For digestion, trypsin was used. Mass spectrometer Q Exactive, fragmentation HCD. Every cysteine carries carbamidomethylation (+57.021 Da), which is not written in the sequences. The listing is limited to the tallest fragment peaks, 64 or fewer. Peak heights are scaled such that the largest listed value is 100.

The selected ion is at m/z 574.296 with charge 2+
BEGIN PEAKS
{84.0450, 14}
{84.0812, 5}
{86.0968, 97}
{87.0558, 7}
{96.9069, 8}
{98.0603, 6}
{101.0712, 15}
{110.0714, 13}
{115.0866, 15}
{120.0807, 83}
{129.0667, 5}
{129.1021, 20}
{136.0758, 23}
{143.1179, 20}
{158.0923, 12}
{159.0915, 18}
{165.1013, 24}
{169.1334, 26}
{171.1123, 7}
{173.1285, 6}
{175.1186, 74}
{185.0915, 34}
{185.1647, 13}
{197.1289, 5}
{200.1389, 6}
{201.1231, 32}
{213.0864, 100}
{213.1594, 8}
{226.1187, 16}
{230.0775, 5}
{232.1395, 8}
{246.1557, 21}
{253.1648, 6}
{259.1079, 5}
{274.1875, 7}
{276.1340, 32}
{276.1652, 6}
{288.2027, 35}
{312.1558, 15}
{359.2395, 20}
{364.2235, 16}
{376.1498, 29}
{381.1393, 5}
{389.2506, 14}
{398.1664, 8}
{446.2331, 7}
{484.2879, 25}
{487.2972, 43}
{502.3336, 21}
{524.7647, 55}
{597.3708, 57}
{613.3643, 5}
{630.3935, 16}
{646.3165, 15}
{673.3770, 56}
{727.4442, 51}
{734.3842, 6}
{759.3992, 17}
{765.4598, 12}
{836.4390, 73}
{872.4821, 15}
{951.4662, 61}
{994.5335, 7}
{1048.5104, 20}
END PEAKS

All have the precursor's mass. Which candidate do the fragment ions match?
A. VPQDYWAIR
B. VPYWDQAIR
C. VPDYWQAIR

Best fit: C

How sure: confident, 99%
Annotated peaks: {"213.0864": "internal PD", "86.0968": "imm. L/I", "175.1186": "y1", "836.4390": "y6", "951.4662": "y7", "673.3770": "y5", "524.7647": "y8^2", "487.2972": "y4", "288.2027": "y2", "185.0915": "internal PD-28", "376.1498": "internal PDY", "169.1334": "a2", "136.0758": "imm. Y", "1048.5104": "y8", "359.2395": "y3", "159.0915": "imm. W", "312.1558": "b3", "101.0712": "imm. Q", "84.0450": "imm. Q-17", "158.0923": "y1-17", "197.1289": "b2"}